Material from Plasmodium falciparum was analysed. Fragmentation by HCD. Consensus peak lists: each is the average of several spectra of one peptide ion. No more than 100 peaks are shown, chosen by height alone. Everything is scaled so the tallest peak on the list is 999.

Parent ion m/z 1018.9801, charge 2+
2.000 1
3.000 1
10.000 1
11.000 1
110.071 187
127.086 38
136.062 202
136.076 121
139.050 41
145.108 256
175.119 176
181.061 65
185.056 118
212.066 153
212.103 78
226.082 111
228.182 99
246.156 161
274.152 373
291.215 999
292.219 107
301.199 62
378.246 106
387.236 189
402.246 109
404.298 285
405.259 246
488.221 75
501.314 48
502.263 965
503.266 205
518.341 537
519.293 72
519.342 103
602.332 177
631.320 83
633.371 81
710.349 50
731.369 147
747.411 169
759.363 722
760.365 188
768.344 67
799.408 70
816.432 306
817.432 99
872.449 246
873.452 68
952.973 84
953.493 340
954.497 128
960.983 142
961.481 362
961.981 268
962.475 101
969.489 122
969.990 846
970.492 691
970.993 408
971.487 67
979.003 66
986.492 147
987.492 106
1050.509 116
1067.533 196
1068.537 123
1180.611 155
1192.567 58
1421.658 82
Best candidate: (+144.10)-EIDQEINHS(+79.97)NDNIK(+144.10)
Assignment confidence: 99%
Theoretical neutral mass: 2035.9455 Da
Matched intensity: 73%
Bond coverage: 11 of 13
From protein: Putative E3 ubiquitin-protein ligase protein PFF1365c (PFF1365c, C6KTB7)
Position in protein: 8192-8205
Taxon: Plasmodium falciparum
Order not fixed by the main ion series: Q4-E5, H8-S9
Annotated peaks:
| m/z | ion |
|---|---|
| 291.215 | y1 |
| 404.298 | y2 |
| 518.341 | y3 |
| 633.371 | y4 |
| 747.411 | y5 |
| 274.152 | b1 |
| 387.236 | b2 |
| 502.263 | b3 |
| 759.363 | b5 |
| 872.449 | b6 |
| 986.492 | b7 |
| 501.314 | y3-17 |
| 816.432 | y6-98 |
| 953.493 | y7-98 |
| 1067.533 | y8-98 |
| 1180.611 | y9-98 |
| 1192.567 | b9-98 |
| 246.156 | a1 |
| 731.369 | a5 |
| 969.990 | prec-98^2 |
| 110.071 | imm. H |
| 145.108 | tag ion |
| 292.219 | y1 13C |
| 503.266 | b3 13C |
| 519.342 | y3 13C |
| 760.365 | b5 13C |
| 817.432 | y6-98 13C |
| 873.452 | b6 13C |
| 954.497 | y7-98 13C |
| 970.492 | prec-98^2 13C |
| 970.993 | prec-98^2 13C2 |
| 971.487 | prec-98^2 13C3 |
| 987.492 | b7 13C |
| 1068.537 | y8-98 13C |